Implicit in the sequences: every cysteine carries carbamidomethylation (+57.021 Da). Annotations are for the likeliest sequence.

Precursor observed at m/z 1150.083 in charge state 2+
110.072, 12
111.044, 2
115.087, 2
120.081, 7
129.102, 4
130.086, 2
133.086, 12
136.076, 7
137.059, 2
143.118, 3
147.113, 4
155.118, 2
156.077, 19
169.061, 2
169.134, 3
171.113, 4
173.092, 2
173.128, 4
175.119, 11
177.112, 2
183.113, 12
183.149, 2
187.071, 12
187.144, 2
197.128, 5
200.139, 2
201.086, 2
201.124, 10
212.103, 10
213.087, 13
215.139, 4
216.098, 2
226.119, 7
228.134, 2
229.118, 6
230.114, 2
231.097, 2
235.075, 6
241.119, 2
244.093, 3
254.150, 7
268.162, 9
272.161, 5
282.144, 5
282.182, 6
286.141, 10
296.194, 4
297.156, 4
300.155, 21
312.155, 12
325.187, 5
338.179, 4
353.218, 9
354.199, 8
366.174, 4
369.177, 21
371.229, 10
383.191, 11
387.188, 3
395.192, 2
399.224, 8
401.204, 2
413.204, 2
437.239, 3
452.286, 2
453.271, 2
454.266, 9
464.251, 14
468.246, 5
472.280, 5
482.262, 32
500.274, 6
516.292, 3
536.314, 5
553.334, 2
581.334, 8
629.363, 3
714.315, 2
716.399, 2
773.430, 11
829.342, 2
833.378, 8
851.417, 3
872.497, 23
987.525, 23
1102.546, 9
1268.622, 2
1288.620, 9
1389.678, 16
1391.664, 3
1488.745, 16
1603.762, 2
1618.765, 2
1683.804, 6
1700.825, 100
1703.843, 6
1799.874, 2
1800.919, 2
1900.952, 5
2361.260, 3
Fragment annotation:
- 175.12: y1 +R
- 516.29: y4 +NQV
- 629.36: y5 +L
- 716.40: y6 +S
- 773.43: y7 +G
- 872.50: y8 +V
- 987.53: y9 +D
- 1102.55: y10 +D
- 1288.62: y11 +W
- 1389.68: y12 +T
- 1488.75: y13 +V
- 1603.76: y14 +D
- 1700.83: y15 +P
- 1799.87: y16 +V
- 1900.95: y17 +T
- 187.07: b2 +EG
- 300.16: b3 +I
- 399.22: b4 +V
- 500.27: b5 +T
- 1683.80: y15-NH3
- 169.06: b2-H2O
- 282.14: b3-H2O
- 482.26: b5-H2O
- 581.33: b6-H2O
- 272.16: a3
- 371.23: a4
- 472.28: a5
- 143.12: GI-CO internal
- 169.13: VP-CO internal
- 171.11: GI internal
- 173.13: VT-CO internal
- 183.11: VT-H2O internal
- 197.13: VP internal
- 200.14: LN-CO internal
- 201.12: VT internal
- 213.09: PD internal
- 228.13: LN internal
- 312.16: VPD internal
- 413.20: TVPD internal
- 714.32: PDVTWD internal
Sequence: EGIVTVPDVTWDDVGSLNQVR 99%
Chemical formula: C100H159N27O35; Share of listed intensity explained: 58%; Neutral mass: 2298.151 Da; Order taken from the database: E1-G2, N18-V20

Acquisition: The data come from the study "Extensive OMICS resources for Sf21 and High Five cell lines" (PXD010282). The study covers Spodoptera frugiperda and Trichoplusia ni. Conditions of this sample: strain: Sf21; material: cells; extract: tryptic peptides, high pH reversed-phase prefractionated; method: MaxQuant Andromeda peak list, HCD FTMS. Proteins were proteolysed with trypsin. Charge deconvolution was applied to those fragments whose charge was readable.